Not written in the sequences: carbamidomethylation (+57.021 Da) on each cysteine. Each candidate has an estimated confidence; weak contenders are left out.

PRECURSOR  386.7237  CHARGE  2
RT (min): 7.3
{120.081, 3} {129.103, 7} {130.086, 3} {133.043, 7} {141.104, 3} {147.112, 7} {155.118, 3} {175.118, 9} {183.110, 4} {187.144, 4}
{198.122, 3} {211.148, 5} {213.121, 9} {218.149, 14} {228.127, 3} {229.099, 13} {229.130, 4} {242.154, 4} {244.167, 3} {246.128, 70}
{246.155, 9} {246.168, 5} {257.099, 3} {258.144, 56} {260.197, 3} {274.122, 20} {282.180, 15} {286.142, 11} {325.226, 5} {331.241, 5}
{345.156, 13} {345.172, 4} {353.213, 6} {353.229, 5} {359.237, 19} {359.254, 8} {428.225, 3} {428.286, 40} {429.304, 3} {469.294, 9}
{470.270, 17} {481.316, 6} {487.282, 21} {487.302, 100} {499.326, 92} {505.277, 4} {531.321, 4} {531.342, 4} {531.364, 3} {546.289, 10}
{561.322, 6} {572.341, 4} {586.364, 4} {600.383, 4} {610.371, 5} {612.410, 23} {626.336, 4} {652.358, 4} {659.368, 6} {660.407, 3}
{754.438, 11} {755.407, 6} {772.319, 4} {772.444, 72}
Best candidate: unassigned
Observed mass: 771.433 Da

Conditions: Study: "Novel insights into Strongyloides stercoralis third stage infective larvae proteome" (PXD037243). Biological source: Strongyloides stercoralis. The sample: material: infective third-stage larvae (iL3); time: 3 days agar plate culture; extract: RapiGest SF in TEAB lysate, tryptic digest. The sample was digested using trypsin. Instrument for these spectra: TripleTOF 5600.